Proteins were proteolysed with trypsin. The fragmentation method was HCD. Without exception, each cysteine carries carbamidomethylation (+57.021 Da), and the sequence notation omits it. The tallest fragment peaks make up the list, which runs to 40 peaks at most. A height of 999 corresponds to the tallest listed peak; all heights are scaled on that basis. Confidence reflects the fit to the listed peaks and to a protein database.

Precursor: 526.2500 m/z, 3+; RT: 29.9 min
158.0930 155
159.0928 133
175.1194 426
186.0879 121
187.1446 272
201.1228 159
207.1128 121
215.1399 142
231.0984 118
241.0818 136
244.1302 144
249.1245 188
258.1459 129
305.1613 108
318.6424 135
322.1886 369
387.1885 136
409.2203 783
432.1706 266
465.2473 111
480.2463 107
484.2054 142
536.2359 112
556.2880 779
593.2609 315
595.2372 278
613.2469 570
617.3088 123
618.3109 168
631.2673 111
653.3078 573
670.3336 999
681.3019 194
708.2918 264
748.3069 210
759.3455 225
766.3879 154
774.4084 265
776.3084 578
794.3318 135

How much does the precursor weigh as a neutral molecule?
1575.728 Da. Working: subtract the proton mass 1.00728 from the m/z, then multiply by 3.

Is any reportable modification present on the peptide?
No.

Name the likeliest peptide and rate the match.
EEDKEYLNFSFR
Confidence: almost certain, 99%

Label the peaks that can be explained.
158.0930 (y1-17), 175.1194 (y1), 231.0984 (a2), 241.0818 (b2-18), 244.1302 (internal DK), 258.1459 (internal KE), 305.1613 (y2-17), 322.1886 (y2), 409.2203 (y3), 484.2054 (b4-18), 536.2359 (internal DKEY), 556.2880 (y4), 613.2469 (b5-18), 631.2673 (b5), 653.3078 (y5-17), 670.3336 (y5), 766.3879 (y6-17), 776.3084 (b6-18), 794.3318 (b6)